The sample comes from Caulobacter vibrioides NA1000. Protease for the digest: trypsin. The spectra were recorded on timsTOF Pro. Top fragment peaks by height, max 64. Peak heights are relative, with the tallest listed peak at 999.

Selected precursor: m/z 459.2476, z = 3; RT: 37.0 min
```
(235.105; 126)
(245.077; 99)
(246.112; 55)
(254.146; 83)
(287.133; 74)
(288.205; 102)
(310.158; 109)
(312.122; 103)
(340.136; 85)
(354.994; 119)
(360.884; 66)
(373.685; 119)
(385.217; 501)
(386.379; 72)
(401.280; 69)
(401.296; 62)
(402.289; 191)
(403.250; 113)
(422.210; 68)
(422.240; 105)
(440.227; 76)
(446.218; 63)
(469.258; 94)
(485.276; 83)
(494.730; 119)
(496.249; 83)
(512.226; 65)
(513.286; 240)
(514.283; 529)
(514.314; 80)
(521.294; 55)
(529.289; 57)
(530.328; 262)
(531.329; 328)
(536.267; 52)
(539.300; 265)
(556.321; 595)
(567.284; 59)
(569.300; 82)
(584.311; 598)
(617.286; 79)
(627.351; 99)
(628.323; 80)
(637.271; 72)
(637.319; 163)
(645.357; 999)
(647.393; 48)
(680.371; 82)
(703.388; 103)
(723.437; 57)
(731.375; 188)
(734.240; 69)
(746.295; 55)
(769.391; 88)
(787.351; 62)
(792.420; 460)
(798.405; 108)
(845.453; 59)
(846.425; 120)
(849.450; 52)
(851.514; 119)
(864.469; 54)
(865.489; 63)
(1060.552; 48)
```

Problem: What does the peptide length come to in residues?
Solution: Peptide length = 11 residues.

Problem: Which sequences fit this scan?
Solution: RLDQAFDEIIR [99%]

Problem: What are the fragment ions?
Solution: y(2)+ +IR = 288.205; y(3)+ +I = 401.280; y(4)+ +E = 530.328; y(5)+ +D = 645.357; y(6)+ +F = 792.420; b(3)+ +RLD = 385.217; b(4)+ +Q = 513.286; b(5)+ +A = 584.311; b(6)+ +F = 731.375; b(7)+ +D = 846.425; y(5)-H2O+ = 627.351; y(5)-NH3+ = 628.323; y(7)-H2O+ = 845.453; b(4)-NH3+ = 496.249; b(5)-NH3+ = 567.284; b(9)-NH3++ = 536.267; a(5)+ = 556.321; a(6)+ = 703.388; internal DE = 245.077

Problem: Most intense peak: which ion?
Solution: At m/z 645.357 the ion is y(5)+, which denotes the last 5 residues (DEIIR), charge 1+.

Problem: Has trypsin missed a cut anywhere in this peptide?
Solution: Missed sites: 1, after R1.